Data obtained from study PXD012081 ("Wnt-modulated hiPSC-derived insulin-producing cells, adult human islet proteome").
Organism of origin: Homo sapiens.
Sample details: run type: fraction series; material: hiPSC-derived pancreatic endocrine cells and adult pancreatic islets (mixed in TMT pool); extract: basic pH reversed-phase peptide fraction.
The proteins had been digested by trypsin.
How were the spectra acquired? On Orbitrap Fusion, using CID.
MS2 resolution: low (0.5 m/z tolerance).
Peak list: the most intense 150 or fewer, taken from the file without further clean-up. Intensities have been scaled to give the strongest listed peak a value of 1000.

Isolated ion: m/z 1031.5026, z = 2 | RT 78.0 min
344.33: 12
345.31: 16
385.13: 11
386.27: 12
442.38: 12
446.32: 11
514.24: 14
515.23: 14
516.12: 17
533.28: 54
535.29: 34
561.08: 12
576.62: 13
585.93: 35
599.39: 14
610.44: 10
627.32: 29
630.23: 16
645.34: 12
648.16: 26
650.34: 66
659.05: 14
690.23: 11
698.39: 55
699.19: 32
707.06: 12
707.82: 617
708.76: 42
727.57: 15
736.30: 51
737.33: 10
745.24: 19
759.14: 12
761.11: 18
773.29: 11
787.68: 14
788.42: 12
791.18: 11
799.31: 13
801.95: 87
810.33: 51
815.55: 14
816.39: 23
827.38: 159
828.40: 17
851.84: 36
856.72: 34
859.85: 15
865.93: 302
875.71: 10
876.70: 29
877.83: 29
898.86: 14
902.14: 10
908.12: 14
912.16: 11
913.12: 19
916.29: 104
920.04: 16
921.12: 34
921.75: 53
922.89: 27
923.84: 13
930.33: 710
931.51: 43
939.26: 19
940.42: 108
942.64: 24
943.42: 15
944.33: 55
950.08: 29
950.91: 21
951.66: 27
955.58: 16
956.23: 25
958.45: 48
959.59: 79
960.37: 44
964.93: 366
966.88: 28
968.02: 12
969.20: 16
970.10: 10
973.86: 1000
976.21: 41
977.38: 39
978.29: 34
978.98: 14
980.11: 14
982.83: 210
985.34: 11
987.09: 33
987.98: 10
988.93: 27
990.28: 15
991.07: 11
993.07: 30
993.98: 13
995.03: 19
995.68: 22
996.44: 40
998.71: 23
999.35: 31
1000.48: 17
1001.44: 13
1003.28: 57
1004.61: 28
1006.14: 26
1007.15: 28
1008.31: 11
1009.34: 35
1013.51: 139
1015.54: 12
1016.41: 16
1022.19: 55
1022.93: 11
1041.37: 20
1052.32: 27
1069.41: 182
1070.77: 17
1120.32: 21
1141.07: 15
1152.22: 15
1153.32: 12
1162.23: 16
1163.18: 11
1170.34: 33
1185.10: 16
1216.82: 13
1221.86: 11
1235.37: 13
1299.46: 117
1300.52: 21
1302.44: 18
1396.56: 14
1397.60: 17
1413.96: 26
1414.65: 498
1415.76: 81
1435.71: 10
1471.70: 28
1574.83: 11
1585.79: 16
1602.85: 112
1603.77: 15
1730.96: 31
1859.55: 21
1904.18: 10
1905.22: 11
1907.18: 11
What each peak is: 648.16 [y6] | 627.32 [b3] | 698.39 [b4] | 827.38 [b5] | 940.42 [b6] | 1069.41 [b7] | 1299.46 [b9] | 1414.65 [b10] | 707.82 [b10 2+] | 1471.70 [b11] | 1602.85 [b12] | 801.95 [b12 2+] | 1730.96 [b13] | 865.93 [b13 2+] | 930.33 [b14 2+] | 973.86 [b15 2+] | 976.21 [y9-NH3] | 810.33 [b5-NH3] | 964.93 [b15-H2O 2+] | 828.40 [b5 isotope] | 1300.52 [b9 isotope] | 1415.76 [b10 isotope] | 1603.77 [b12 isotope]
Candidate peptides:
1. [+229.1629]-RQLAELETEDGMQESP, probability 0.99
Mods: a TMT 6/10/11-plex tag on the N-terminus | Calculated mass: 2060.9887 Da | Precursor mass error: +0.9 ppm | Intensity explained: 60% | Backbone bonds with an ion: 12 of 15 | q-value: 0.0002 | Taxon: Homo sapiens | Precursor neutral mass: 2060.991 Da | Residues the ladder does not order: R1-L3, T8-E9